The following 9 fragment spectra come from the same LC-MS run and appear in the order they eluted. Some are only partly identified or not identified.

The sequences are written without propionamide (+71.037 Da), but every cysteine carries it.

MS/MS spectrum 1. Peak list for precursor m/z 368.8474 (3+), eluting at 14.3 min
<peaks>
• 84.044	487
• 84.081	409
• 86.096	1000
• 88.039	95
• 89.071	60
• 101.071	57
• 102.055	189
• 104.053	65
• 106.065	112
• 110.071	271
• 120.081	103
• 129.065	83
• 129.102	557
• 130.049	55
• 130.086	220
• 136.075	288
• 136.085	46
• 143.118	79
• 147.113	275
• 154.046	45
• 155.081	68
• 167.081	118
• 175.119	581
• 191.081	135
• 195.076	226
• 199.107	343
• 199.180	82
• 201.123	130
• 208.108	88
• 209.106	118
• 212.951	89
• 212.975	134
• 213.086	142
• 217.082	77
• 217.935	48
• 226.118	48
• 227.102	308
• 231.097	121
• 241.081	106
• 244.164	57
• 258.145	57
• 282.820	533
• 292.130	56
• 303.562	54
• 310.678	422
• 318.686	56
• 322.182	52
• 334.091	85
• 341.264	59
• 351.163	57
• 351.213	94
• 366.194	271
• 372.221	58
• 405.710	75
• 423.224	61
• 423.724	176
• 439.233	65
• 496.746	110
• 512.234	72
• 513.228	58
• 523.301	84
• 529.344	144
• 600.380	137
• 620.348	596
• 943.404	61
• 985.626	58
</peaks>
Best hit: EEPEPGYKR
Confidence: 55%
Peak labels: 620.348 = y5, 175.119 = y1, 282.820 = y7^3, 84.044 = immonium E-H2O, 310.678 = y5^2, 84.081 = immonium K-NH3, 136.075 = immonium Y, 366.194 = y6-H2O^2, 102.055 = a1, 423.724 = y7^2, 231.097 = a2, 241.081 = b2-H2O, 523.301 = y4

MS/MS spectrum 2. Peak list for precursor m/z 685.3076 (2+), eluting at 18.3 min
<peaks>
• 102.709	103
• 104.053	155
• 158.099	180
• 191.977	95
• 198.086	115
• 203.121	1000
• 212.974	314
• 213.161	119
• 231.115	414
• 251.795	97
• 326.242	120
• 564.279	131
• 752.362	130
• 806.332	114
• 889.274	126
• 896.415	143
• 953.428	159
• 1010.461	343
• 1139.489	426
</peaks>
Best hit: no reliable match

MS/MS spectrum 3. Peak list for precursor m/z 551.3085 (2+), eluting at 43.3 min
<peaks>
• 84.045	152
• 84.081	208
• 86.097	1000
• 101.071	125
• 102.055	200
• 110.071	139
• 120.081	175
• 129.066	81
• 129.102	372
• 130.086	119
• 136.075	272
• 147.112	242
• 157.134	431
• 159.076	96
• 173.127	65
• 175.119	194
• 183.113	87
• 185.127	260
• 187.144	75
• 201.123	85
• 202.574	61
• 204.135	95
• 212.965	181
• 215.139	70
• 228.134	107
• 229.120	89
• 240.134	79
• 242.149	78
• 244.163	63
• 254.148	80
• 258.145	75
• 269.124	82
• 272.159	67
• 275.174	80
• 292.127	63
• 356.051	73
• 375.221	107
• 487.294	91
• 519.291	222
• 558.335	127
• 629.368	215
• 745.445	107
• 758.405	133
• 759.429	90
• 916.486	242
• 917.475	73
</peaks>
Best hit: no reliable match

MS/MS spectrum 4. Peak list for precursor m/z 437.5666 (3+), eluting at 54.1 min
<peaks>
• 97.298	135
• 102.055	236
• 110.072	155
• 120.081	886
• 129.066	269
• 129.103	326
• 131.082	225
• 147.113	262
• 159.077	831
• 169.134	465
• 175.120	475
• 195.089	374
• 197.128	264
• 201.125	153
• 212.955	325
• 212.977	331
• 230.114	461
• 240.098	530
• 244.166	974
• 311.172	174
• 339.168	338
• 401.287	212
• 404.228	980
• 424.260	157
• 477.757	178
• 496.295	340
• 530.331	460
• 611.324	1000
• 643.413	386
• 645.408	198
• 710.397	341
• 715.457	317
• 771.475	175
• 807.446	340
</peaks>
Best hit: EQVFPVDALHR
Confidence: 99%
Peak labels: 611.324 = y5, 404.228 = y7^2, 120.081 = immonium F, 240.098 = b2-H2O, 175.120 = y1, 169.134 = int(PV-CO), 230.114 = a2, 710.397 = y6, 807.446 = y7, 496.295 = y4, 339.168 = b3-H2O, 197.128 = int(PV), 102.055 = a1, 477.757 = y8^2, 110.072 = immonium H
Likely co-fragmented peptide: TGALELLR [z=2] - 159.077 = b2, 401.287 = y3, 530.331 = y4, 643.413 = y5, 771.475 = y7

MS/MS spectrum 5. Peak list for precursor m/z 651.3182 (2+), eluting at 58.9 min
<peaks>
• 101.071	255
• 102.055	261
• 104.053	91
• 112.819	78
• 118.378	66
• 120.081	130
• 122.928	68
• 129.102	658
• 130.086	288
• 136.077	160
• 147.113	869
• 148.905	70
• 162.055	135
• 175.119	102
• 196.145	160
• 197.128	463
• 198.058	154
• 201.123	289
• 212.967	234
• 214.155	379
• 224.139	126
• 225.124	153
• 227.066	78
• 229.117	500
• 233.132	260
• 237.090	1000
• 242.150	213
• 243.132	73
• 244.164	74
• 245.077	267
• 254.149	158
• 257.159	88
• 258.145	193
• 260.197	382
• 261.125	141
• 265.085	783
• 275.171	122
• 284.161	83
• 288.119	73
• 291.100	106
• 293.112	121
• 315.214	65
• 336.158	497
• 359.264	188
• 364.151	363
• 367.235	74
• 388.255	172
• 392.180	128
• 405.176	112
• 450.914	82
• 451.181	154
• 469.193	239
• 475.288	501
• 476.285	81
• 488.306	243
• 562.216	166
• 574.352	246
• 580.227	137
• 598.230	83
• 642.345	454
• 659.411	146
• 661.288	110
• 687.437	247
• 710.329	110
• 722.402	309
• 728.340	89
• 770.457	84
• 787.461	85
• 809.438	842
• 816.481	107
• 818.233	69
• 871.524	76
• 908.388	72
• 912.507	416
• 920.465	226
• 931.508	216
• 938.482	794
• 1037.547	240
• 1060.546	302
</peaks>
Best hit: not identified
Part of the spectrum fits: QLEDELVSLQK [z=2] - 147.113 = y1, 242.150 = b2, 275.171 = y2, 388.255 = y3, 475.288 = y4, 574.352 = y5, 687.437 = y6, 816.481 = y7, 931.508 = y8, 1060.546 = y9

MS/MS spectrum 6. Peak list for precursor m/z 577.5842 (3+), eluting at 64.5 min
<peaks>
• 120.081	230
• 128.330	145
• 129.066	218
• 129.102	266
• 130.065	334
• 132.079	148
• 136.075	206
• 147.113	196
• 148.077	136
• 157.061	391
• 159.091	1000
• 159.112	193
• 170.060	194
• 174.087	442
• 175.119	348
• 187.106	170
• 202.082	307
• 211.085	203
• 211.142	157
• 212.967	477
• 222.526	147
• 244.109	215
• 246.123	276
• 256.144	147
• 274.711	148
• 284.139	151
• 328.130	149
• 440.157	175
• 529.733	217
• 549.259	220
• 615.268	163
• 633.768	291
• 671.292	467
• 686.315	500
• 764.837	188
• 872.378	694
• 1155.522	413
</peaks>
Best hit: no peptide assigned

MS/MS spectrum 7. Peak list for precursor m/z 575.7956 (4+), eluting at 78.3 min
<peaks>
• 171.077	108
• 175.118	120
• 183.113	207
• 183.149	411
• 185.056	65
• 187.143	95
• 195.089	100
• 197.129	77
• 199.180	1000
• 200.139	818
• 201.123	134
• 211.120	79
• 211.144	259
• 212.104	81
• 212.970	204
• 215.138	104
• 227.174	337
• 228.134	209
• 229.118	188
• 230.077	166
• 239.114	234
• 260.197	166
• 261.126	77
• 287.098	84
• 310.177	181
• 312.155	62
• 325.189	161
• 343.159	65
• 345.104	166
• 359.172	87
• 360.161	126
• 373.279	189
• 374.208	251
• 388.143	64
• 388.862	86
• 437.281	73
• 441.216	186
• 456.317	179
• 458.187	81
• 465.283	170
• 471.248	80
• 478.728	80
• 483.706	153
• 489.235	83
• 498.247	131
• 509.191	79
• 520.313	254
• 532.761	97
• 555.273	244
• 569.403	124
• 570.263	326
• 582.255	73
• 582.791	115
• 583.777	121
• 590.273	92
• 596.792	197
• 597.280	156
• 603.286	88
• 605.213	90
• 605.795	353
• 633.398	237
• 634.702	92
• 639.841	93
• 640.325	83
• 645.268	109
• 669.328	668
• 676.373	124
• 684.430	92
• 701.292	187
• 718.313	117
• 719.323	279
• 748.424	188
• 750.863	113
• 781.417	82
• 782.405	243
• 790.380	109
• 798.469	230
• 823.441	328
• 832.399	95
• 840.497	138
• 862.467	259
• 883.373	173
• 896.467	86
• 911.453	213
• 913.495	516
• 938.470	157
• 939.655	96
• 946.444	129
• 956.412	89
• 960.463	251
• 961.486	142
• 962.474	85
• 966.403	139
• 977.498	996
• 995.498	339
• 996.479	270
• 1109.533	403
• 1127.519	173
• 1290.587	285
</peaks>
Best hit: not identified
Part of the spectrum fits: IITHPNFNGNTLDNDIM(ox)LIK [z=4] - 227.174 = b2, 260.197 = y2, 373.279 = y3, 465.283 = b4, 520.313 = y4, 633.398 = y5, 676.373 = b6, 748.424 = y6, 823.441 = b7, 862.467 = y7, 977.498 = y8

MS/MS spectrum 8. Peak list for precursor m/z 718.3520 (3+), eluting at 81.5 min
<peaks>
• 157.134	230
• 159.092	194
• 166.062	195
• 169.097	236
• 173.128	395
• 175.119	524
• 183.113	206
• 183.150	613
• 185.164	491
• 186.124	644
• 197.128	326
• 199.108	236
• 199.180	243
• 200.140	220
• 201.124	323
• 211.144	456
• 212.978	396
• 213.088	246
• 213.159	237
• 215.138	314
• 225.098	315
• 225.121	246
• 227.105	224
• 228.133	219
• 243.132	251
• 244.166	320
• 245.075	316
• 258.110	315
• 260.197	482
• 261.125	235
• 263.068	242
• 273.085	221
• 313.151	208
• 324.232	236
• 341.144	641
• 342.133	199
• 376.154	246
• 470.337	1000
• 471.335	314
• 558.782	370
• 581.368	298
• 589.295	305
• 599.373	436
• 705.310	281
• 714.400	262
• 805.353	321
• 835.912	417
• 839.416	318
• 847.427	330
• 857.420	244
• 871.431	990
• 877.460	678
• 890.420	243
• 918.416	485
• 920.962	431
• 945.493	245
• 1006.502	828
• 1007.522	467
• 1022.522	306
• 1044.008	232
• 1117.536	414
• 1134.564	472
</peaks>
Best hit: none found

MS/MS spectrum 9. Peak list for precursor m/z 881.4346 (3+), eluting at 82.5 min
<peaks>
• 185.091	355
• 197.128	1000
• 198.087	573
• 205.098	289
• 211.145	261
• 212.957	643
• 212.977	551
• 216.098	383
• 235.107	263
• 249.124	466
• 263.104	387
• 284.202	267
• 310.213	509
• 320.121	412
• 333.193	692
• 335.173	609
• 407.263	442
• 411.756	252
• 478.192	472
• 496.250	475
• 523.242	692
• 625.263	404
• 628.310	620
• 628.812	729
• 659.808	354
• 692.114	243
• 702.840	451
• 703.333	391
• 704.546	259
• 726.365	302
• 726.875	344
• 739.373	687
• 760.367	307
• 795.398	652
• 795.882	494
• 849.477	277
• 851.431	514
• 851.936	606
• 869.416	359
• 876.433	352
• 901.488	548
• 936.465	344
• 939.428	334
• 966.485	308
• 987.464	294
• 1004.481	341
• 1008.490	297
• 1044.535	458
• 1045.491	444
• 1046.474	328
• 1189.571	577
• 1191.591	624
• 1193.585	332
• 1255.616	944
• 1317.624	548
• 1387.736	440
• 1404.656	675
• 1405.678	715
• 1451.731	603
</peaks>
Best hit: unidentified
Part of the spectrum fits: ASGFDFSQVLALSGAGQQHGSVYWK [z=3] - 216.098 = b3, 333.193 = y2, 478.192 = b5, 625.263 = b6, 739.373 = y6, 876.433 = y7, 1189.571 = y10

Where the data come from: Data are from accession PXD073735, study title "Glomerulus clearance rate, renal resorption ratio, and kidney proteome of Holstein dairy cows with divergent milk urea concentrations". The sample comes from Bos taurus. Sample conditions: strain: German Holstein; material: kidney cortex and medulla; medium: total mixed ration, 15% crude protein. Digested with trypsin. Spectra from Q Exactive HF.